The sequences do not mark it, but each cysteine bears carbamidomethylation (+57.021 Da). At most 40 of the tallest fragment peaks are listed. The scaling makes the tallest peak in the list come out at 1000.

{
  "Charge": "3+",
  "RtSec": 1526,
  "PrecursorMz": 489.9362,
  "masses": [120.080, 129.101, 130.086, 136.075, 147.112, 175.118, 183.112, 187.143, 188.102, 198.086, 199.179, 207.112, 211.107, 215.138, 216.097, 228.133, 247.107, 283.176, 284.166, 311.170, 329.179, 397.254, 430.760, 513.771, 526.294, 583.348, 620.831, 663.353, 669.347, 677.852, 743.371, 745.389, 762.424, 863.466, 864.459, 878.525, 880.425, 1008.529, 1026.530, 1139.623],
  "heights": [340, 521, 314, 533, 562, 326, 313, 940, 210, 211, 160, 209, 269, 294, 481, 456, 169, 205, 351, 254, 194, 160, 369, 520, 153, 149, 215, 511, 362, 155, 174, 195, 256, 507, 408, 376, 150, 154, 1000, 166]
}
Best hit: INTIYTVHELHK [firm, 99%]
Formula: C67H106N18O19 | Calculated mass: 1466.7882 Da | Precursor error: -0.9 ppm | Explained intensity: 75% | Backbone bonds with an ion: 11 of 11 | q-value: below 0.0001 | Protein: Glycolipid transfer protein domain-containing protein (tag-296, A0A3P6NP42) | Species: Caenorhabditis elegans | Observed mass: 1466.787 Da | Stretches of unproven order: none
Identified fragments:
mz,ion
147.112,y1
284.166,y2
397.254,y3
526.294,y4
663.353,y5
762.424,y6
863.466,y7
1026.530,y8
513.771,y8^2
1139.623,y9
620.831,y10^2
677.852,y11^2
228.133,b2
329.179,b3
129.101,y1-18
130.086,y1-17
745.389,y6-17
1008.529,y8-18
669.347,y11-17^2
211.107,b2-17
311.170,b3-18
187.143,int(TI-28)
188.102,int(NT-28)
198.086,int(NT-18)
215.138,int(TI)
216.097,int(NT)
136.075,imm. Y

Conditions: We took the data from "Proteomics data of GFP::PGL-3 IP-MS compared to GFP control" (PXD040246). The sample was taken from Caenorhabditis elegans. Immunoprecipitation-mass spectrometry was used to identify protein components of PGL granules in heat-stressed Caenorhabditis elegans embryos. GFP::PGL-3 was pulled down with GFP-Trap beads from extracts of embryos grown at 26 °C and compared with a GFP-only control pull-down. Experimental condition: material: embryos; treatment: heat stress (26 °C); extract: GFP-Trap immunoprecipitation. Protease for the digest: trypsin. Mass spectrometer Orbitrap Exploris 480, fragmentation HCD.